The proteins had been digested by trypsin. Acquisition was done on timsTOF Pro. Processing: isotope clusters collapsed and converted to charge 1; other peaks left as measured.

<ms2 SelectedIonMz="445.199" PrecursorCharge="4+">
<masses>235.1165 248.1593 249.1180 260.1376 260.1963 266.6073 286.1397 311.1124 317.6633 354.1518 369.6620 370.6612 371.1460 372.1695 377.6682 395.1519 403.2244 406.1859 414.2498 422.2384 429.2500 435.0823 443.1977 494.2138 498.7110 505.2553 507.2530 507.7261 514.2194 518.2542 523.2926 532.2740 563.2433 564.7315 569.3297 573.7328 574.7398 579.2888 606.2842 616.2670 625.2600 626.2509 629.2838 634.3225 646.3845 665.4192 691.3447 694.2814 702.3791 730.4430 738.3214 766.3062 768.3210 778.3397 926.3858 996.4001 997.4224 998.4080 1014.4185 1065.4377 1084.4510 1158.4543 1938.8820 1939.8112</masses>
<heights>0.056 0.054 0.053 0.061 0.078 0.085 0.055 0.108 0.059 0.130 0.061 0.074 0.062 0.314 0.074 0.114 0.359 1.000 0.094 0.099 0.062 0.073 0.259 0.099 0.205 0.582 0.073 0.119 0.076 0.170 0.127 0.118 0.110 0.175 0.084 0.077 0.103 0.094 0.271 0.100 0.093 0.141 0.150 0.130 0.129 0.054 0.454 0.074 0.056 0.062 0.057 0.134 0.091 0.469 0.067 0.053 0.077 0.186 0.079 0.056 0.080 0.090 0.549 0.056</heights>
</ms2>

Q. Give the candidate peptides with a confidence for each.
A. AYHPHC[Carbamidomethyl]FTC[Carbamidomethyl]VVC[Carbamidomethyl]AR (0.99)

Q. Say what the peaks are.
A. 406.19 y3; 505.26 y4; 372.17 b3; 606.28 b5; 498.71 b8-H2O 2+; 766.31 b6; 354.15 b3-H2O; 507.73 b8 2+; 395.15 int PHC[Carbamidomethyl]; 1014.42 b8; 738.32 a6; 235.12 b4 2+; 996.40 b8-H2O